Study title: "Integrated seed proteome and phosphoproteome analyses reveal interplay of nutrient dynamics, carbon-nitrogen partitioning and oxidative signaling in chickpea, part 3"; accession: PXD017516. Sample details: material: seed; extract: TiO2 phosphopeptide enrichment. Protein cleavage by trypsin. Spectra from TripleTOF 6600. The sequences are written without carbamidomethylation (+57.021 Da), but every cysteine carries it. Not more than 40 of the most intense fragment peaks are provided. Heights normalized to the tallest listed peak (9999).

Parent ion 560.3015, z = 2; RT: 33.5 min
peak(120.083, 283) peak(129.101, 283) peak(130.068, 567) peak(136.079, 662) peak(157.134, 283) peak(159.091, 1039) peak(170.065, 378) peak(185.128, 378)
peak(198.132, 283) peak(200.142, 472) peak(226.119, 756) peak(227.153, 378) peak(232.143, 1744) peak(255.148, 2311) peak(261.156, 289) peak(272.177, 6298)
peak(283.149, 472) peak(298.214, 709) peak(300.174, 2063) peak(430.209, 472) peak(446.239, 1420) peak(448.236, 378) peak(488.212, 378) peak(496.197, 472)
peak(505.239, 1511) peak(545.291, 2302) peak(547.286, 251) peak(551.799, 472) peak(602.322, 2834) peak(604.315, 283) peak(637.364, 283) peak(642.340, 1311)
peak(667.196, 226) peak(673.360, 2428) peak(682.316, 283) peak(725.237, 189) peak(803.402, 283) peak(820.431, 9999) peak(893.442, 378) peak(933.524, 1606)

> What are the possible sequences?
WIFAGVVDGR 0.99

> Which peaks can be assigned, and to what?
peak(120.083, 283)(Imm-F) peak(129.101, 283)(unknown) peak(130.068, 567)(unknown) peak(136.079, 662)(unknown) peak(157.134, 283)(unknown) peak(159.091, 1039)(Imm-W) peak(170.065, 378)(unknown) peak(185.128, 378)(unknown)
peak(198.132, 283)(unknown) peak(200.142, 472)(unknown) peak(226.119, 756)(unknown) peak(227.153, 378)(unknown) peak(232.143, 1744)(y2) peak(255.148, 2311)(unknown) peak(261.156, 289)(unknown) peak(272.177, 6298)(a2)
peak(283.149, 472)(unknown) peak(298.214, 709)(unknown) peak(300.174, 2063)(b2) peak(430.209, 472)(unknown) peak(446.239, 1420)(y4) peak(448.236, 378)(unknown) peak(488.212, 378)(unknown) peak(496.197, 472)(unknown)
peak(505.239, 1511)(unknown) peak(545.291, 2302)(unknown) peak(547.286, 251)(unknown) peak(551.799, 472)(precursor-NH3++) peak(602.322, 2834)(y6) peak(604.315, 283)(unknown) peak(637.364, 283)(unknown) peak(642.340, 1311)(unknown)
peak(667.196, 226)(unknown) peak(673.360, 2428)(y7) peak(682.316, 283)(unknown) peak(725.237, 189)(unknown) peak(803.402, 283)(y8-NH3) peak(820.431, 9999)(y8) peak(893.442, 378)(unknown) peak(933.524, 1606)(y9)

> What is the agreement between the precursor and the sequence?
The calculated value is m/z 560.3009, and the resulting error is +1.0 ppm.